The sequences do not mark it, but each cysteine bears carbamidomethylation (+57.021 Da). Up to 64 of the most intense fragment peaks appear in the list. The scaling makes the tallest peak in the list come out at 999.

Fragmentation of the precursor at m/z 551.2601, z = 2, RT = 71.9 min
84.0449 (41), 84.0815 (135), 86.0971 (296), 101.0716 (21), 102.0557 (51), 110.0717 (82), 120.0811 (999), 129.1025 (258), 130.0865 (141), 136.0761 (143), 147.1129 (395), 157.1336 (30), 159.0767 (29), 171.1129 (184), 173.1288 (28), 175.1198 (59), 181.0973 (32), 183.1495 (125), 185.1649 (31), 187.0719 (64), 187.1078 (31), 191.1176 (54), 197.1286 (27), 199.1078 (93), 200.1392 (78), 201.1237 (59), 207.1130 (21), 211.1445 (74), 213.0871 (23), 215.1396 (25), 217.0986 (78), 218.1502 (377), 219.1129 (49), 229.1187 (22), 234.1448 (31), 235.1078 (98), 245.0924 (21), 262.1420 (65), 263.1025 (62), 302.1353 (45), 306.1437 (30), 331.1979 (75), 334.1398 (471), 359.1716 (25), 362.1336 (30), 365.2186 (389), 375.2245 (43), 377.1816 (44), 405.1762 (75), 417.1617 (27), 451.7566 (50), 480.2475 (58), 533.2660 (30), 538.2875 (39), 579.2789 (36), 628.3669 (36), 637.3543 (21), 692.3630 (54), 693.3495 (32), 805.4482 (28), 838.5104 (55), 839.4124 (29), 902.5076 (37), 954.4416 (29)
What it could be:
1. FDSDVYIDK: 0.99
Elemental formula: C50H72N10O18; Theoretical neutral mass: 1100.5026 Da; Share of listed intensity explained: 46%; Cleavages seen: 7 of 8; From protein: Glycoside hydrolase family 31 N-terminal domain-containing protein (aagr-4, O17352); Precursor neutral mass: 1100.506 Da; Order not shown by the fragments: S3-D4
Peak identities:
mz,ion
120.0811,imm. F
147.1129,y1+
86.0971,imm. L/I
129.1025,y1-H2O+
136.0761,imm. Y
130.0865,y1-NH3+
84.0815,imm. K-NH3
235.1078,a2+
262.1420,y2+
263.1025,b2+
302.1353,int(SDV)
375.2245,y3+
538.2875,y4+
839.4124,y7+
954.4416,y8+
417.1617,int(DSDV)
637.3543,y5+
245.0924,b2-H2O+

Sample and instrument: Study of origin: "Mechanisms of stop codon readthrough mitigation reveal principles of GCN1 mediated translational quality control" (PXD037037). Organisms in this study: Caenorhabditis elegans and Homo sapiens. Proteolysis was carried out with trypsin. Tandem mass spectra were obtained on Q Exactive HF by means of HCD fragmentation.